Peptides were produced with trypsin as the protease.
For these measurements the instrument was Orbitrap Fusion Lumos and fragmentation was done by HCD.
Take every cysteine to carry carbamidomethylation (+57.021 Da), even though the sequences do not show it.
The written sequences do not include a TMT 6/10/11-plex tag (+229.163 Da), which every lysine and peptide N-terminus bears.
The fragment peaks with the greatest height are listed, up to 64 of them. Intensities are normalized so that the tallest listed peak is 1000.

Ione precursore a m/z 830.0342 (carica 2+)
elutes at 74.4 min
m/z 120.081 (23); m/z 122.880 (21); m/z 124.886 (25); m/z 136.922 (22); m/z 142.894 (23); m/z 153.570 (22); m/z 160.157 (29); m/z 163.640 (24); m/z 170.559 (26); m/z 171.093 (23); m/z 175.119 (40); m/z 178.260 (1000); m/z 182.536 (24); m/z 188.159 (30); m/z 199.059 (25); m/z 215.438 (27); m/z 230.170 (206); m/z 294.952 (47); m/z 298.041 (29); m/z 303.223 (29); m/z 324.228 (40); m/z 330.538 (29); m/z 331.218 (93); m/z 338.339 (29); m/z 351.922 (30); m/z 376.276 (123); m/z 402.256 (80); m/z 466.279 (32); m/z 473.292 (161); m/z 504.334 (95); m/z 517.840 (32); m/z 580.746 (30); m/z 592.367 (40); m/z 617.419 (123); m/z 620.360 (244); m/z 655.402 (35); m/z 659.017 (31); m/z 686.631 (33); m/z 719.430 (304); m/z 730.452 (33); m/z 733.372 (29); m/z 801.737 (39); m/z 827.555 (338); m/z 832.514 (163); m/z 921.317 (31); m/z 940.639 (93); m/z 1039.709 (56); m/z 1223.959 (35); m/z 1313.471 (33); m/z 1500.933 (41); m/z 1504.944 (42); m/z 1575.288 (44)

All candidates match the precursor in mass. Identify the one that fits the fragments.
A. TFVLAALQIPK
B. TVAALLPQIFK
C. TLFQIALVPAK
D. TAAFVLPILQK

Answer: D
Matched fragment ions of the b and y series: 4 for A, 2 for B, 6 for C and 12 for D.

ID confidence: high, 99%
Ions assigned: 827.555 y5, 719.430 b5, 620.360 b4, 230.170 whole tag, 832.514 b6, 473.292 b3, 376.276 y1, 617.419 y3, 504.334 y2, 331.218 b1, 940.639 y6, 402.256 b2, 1039.709 y7, 324.228 int. LPI, 592.367 a4, 303.223 a1, 120.081 F immonium